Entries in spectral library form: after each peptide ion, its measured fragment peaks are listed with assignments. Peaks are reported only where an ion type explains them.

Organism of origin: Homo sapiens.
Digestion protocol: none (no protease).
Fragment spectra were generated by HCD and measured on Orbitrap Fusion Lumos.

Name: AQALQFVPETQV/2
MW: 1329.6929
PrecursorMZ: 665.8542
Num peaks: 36
120.081 17 imm F
183.076 5 b2-17
185.128 4 int(AL)
199.108 7 int(PE-28)
200.103 24 b2
212.103 4 int(TQ-18)
227.102 22 int(PE)
228.134 19 y2-18
229.118 18 y2-17
230.113 27 int(TQ)
242.149 9 int(LQ)
246.145 11 y2
271.140 32 b3
276.134 5 int(QF)
310.139 17 int(PET-18)
313.187 16 int(QAL)
328.150 19 int(PET)
330.164 7 y3-17
347.192 22 y3
356.229 5 a4
375.202 9 int(QFV)
384.224 9 b4
389.218 5 int(LQF)
456.209 23 int(PETQ)
460.256 10 int(ALQF)
512.283 9 b5
555.277 24 y5-18
556.262 8 y5-17
573.288 100 y5
631.359 8 a6
642.326 4 b6-17
659.351 16 b6
672.357 11 y6
740.411 5 b7-18
741.395 6 b7-17
758.421 24 b7
Posterior probability: 0.99

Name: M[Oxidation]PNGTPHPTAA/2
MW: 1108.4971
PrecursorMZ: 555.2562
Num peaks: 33
110.071 10 imm H
161.092 11 y2
171.113 9 int(TP-28)
181.097 34 b2-64
199.108 24 int(TP)
217.101 11 a2
235.119 14 int(PH)
245.095 25 b2
252.134 9 int(PTA-18)
262.140 7 y3
270.144 10 int(PTA)
341.182 10 y4-18
359.192 100 y4
376.163 11 b7^2+
393.189 7 int(GTPH)
466.207 17 b9-18^2+
466.702 9 b9-17^2+
472.732 9 y10-18^2+
475.215 7 b9^2+
481.739 30 y10^2+
501.725 12 b10-18^2+
517.207 11 b5
523.255 69 precursor-64^2+
546.250 28 precursor-18^2+
593.305 38 y6
604.284 10 int(PNGTPH)
687.321 38 b7-64
733.309 10 b7-18
734.298 11 b7-17
847.409 7 y9-18
848.391 9 y9-17
865.416 41 y9
962.469 41 y10
Posterior probability: 0.99

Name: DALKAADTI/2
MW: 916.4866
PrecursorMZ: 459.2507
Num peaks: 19
132.102 100 y1
159.076 93 a2
187.071 42 b2
215.139 10 y2-18
233.150 26 y2
300.155 13 b3
330.166 9 y3-18
359.156 18 int(AADT)
386.202 15 int(KAAD)
481.276 13 b5-18
499.288 33 b5
570.325 31 b6
600.336 37 y6-18
618.346 30 y6
685.352 52 b7
713.423 19 y7-18
731.430 27 y7
768.385 19 b8-18
786.401 14 b8
Posterior probability: 0.99

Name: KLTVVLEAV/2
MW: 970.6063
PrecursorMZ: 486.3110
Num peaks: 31
118.086 84 y1
171.113 9 y2-18
173.128 7 int(TV-28)
189.123 76 y2
201.087 8 int(EA)
201.124 16 int(TV)
213.160 8 int(VL)
215.139 9 int(LT)
243.134 32 int(LE)
300.156 8 y3-18
300.191 13 int(TVV)
314.172 8 int(LEA)
318.165 7 y3
327.730 7 b6^2+
342.202 10 int(VLE)
343.234 8 b3
413.241 7 y4-18
413.276 13 int(LTVV)
442.302 16 b4
513.377 11 a5
523.361 9 b5-18
541.371 61 b5
626.461 9 a6
636.447 8 b6-18
654.456 68 b6
755.500 12 a7
765.489 17 b7-18
783.498 100 b7
826.540 9 a8
836.524 14 b8-18
854.535 45 b8
Posterior probability: 0.99

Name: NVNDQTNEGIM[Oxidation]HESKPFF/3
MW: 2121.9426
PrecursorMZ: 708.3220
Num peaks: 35
110.071 5 imm H
120.081 15 imm F
186.124 100 a2
197.092 5 b2-17
214.119 28 b2
217.133 10 int(PF-28)
230.077 5 int(ND)
244.092 7 int(DQ)
245.129 17 int(PF)
313.155 7 y2
358.136 6 int(NDQ)
410.207 38 y3
459.185 4 int(NDQT)
604.791 7 y10^2+
625.337 7 y5
669.313 6 y11^2+
726.336 8 y12^2+
744.862 4 y13-64^2+
754.376 6 y6
776.860 8 y13^2+
777.359 10 y13^2+ iso1
831.887 4 y14-18^2+
832.374 10 y14-17^2+
840.886 9 y14^2+
866.408 4 y15-64^2+
891.438 10 y7
898.397 9 y15^2+
923.422 10 y16-64^2+
946.914 12 y16-17^2+
955.421 22 y16^2+
974.473 6 y8-64
1038.469 9 y8
1144.578 4 y10-64
1208.576 8 y10
1451.671 4 y12
Posterior probability: 0.99